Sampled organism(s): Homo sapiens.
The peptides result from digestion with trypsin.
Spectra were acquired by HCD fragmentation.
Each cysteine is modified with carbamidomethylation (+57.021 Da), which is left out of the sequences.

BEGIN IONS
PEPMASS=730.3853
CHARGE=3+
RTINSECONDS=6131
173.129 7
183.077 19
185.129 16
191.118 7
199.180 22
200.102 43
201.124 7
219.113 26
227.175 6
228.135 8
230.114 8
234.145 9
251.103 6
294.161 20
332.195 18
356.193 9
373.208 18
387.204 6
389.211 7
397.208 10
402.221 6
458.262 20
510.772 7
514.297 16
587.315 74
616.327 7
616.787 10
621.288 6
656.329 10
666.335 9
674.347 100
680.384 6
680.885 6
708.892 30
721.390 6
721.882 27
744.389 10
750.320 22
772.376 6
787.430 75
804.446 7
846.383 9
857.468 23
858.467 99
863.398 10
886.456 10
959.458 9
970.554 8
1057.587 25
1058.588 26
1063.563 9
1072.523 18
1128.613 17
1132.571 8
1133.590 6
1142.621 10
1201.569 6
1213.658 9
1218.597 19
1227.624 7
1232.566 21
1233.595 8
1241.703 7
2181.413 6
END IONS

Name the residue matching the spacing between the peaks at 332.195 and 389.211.
The separation is 57.016, consistent with glycine (G) at residue mass 57.021.

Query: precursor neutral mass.
Computed: 2188.134 Da. Method: (m/z − 1.00728) × 3.

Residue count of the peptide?
Number of residues: 21.

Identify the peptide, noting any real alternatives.
AQYSNWLLAGNLALSPTGNAK, 99%

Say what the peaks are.
  332.195 y3+
  389.211 y4+
  587.315 y6+
  294.161 y6++
  674.347 y7+
  787.430 y8+
  858.467 y9+
  1142.621 y12+
  1213.658 y13+
  200.102 b2+
  750.320 b6+
  863.398 b7+
  1218.597 b11+
  201.124 y2-NH3+
  656.329 y7-H2O+
  804.446 y16-H2O++
  183.077 b2-NH3+
  846.383 b7-NH3+
  959.458 b8-NH3+
  1201.569 b11-NH3+
  185.129 LA internal
  199.180 LL-CO internal
  227.175 LL internal
  228.135 NL internal
  251.103 YS internal
  356.193 LAGN internal